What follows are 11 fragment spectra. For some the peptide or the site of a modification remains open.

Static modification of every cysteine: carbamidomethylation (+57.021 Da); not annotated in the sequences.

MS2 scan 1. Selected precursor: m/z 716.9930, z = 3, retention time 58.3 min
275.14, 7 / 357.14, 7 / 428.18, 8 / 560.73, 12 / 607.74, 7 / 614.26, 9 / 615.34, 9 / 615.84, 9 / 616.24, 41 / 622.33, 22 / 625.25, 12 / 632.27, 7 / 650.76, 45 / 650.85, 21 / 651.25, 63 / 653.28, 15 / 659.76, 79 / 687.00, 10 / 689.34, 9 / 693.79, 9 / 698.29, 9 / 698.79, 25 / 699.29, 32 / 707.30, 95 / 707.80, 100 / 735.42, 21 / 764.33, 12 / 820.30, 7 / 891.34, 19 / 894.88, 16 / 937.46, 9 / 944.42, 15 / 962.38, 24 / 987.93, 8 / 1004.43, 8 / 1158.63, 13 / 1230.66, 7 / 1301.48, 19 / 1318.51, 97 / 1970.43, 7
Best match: DPYYNMAMDEALLNFVSR
Probability: 0.60
Alternatives: none in contention
Marked peaks:
622.33: y5
735.42: y6 +L
1301.48: b11

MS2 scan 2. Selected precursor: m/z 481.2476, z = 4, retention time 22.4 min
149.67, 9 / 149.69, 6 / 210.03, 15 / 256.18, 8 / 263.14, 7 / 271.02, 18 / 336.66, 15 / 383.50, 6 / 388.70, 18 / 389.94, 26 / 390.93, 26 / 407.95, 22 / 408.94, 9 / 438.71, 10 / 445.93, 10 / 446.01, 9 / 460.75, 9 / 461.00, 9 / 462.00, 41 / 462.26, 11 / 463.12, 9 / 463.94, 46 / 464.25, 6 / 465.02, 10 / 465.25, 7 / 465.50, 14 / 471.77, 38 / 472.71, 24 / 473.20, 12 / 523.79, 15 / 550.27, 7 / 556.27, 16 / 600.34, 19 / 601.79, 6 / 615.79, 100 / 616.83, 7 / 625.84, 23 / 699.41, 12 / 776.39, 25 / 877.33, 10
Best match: VRPGDM[Oxidation]GFDAVHLNLHK
Probability: 0.90
Alternatives: none in contention
Marked peaks:
523.79: y9(2+)
625.84: y11(2+) +GF
556.27: y15(3+)
256.18: b2 +VR
263.14: b5(2+) +PGD
336.66: b6(2+) +M[Oxidation]
438.71: b8(2+) +GF
616.83: y11-18(2+)
465.25: prec-64(4+)
465.50: prec-64(4+) isotope

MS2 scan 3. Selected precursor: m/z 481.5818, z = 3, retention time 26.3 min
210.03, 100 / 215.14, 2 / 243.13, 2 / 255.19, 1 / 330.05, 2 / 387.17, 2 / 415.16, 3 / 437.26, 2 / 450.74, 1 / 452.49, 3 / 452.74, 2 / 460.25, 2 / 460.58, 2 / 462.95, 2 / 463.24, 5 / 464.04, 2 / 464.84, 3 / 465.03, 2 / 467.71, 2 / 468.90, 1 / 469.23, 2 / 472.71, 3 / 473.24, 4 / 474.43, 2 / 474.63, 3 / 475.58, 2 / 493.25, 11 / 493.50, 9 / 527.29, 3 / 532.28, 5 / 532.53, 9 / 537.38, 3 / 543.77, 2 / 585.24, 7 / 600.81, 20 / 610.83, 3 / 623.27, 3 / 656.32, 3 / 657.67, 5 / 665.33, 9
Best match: IEM[Oxidation]ALHDTEIVR
Probability: 0.90
Alternatives: none in contention
Marked peaks:
527.29: y9(2+)
600.81: y10(2+) +M[Oxidation]
665.33: y11(2+) +E
243.13: b2 +IE
656.32: y11-18(2+)
215.14: a2
460.25: prec-64(3+)
475.58: prec-18(3+)
460.58: prec-64(3+) isotope

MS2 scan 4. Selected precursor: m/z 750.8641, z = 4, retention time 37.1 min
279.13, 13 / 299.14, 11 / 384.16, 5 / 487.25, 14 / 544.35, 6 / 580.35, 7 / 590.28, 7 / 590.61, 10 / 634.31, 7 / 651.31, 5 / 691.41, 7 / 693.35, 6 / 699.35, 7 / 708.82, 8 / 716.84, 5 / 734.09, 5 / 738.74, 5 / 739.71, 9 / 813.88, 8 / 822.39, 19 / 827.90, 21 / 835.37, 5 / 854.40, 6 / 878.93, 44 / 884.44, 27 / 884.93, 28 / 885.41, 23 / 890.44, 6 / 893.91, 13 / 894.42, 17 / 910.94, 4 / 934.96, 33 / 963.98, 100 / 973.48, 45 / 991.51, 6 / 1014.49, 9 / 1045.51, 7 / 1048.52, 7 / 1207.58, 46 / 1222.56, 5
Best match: NNAGTGHAALCELNYTVLQPDGSIDIEK
Probability: 0.60
Alternatives: none in contention
Marked peaks:
973.48: y9
487.25: y9(2+)
893.91: b17(2+)
1014.49: b19(2+) +LQ
699.35: y13-17(2+)
835.37: b16-18(2+)
885.41: b17-17(2+)
894.42: b17(2+) isotope

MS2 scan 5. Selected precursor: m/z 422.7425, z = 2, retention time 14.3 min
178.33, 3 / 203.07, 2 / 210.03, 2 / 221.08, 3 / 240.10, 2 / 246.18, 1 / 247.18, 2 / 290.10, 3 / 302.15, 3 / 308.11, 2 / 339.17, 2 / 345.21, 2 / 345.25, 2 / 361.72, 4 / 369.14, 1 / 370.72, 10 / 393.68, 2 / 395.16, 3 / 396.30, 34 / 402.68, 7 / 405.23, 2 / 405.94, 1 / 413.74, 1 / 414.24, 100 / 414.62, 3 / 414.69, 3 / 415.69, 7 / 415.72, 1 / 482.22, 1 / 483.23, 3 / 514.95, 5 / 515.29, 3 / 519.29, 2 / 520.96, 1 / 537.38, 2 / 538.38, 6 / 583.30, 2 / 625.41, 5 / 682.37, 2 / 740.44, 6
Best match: unassigned

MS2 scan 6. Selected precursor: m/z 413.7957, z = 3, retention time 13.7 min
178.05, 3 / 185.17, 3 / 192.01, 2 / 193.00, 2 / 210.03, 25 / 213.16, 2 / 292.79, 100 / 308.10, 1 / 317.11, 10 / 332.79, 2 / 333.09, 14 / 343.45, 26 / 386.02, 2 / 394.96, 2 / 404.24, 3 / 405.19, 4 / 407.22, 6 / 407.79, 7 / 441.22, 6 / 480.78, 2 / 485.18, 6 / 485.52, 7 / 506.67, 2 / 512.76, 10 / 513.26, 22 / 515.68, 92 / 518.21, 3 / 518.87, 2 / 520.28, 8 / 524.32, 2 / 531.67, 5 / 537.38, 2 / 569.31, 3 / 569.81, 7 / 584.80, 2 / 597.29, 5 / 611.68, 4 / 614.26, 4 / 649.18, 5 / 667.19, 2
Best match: unassigned

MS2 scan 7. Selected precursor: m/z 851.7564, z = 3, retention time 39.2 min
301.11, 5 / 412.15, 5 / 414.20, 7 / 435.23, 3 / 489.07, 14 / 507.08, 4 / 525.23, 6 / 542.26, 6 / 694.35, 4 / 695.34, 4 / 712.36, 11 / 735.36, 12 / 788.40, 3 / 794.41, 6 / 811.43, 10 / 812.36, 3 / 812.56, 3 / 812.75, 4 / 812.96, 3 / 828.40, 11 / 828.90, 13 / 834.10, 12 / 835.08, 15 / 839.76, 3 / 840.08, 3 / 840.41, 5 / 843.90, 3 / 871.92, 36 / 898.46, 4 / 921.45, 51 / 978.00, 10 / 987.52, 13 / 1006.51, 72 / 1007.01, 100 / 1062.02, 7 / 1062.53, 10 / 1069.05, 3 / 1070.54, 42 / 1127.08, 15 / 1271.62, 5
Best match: unknown

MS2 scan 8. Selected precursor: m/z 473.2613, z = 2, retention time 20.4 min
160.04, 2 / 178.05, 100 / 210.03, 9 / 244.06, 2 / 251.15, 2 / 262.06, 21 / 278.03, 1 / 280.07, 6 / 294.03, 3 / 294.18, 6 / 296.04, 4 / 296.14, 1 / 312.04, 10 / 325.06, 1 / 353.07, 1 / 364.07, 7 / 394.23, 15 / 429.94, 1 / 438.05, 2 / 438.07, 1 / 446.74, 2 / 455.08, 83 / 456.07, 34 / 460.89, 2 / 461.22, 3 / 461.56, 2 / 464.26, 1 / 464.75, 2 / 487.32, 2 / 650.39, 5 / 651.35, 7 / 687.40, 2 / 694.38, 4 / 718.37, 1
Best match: SAHGGYLIK
Probability: 0.40
Alternatives: none in contention
Marked peaks:
650.39: y6
394.23: y7(2+) +H
296.14: b3 +SAH
464.26: prec-18(2+)
464.75: prec-17(2+)

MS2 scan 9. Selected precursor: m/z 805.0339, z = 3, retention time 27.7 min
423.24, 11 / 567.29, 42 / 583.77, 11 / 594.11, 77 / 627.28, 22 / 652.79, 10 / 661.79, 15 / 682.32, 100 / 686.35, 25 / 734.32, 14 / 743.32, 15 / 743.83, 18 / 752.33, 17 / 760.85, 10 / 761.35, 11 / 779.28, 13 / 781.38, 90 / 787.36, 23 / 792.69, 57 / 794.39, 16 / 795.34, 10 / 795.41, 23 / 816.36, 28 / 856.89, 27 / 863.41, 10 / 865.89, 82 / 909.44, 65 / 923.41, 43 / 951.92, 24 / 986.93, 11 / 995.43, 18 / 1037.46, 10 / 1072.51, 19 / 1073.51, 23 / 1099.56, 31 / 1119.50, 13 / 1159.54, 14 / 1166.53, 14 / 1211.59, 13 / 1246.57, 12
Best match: no confident match

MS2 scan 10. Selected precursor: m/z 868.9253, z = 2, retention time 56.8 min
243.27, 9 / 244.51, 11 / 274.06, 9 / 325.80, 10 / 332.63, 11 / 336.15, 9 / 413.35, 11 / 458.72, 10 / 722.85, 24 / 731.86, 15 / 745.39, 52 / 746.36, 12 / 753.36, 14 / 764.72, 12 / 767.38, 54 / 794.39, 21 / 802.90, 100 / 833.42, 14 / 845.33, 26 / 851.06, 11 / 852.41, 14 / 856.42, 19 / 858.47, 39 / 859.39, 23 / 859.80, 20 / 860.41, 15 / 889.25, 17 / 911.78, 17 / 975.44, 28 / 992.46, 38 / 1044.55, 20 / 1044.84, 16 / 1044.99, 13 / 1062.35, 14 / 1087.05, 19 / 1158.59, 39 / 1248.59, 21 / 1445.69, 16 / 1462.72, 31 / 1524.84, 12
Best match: not identified

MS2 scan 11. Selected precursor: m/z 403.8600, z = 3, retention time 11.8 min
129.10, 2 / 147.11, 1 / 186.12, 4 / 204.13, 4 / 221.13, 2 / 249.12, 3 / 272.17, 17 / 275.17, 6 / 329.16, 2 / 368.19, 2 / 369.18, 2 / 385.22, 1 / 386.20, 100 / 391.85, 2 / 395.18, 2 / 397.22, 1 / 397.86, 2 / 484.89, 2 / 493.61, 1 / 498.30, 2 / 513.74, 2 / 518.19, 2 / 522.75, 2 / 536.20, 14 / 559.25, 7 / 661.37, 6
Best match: HHETISHTTF
Probability: 0.55
Alternatives: none in contention
Marked peaks:
522.75: b9(2+)
249.12: y2-18
513.74: b9-18(2+)
397.86: prec-18(3+)

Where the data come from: Sample: Staphylococcus aureus. Recorded for this sample: strain: USA300 JE2; material: cells; medium: tryptic soy agar with 100 mM MgCl2; time: 24 h growth; extract: streptavidin enrichment of probe-labelled proteins. Protease for the digest: trypsin. Fragment spectra were generated by CID and measured on LTQ Orbitrap.